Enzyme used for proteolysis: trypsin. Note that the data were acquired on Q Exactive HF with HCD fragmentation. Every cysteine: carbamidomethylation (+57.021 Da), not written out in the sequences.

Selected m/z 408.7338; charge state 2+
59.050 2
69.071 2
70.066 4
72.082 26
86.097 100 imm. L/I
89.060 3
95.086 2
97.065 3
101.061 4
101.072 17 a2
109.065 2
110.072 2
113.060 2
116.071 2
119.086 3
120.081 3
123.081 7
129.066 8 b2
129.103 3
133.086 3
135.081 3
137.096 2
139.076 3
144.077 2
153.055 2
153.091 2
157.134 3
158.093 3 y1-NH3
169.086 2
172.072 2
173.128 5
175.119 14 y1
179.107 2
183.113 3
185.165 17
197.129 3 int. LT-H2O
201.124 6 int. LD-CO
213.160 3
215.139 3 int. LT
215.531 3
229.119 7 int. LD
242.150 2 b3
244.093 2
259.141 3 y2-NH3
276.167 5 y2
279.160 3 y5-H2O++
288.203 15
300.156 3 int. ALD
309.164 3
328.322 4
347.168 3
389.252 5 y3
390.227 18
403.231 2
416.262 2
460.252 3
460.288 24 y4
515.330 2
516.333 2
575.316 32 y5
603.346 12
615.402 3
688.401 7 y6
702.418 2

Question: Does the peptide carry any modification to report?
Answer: No.

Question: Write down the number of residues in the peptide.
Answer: 8 residues.

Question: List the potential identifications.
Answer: GALDALTR, probability 0.99

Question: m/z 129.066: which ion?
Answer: The peak at m/z 129.066 is the ion b2, which here means the first 2 residues (GA), charge 1+.

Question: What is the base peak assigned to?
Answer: That's imm. L/I at m/z 86.097, in other words the immonium ion of leucine or isoleucine.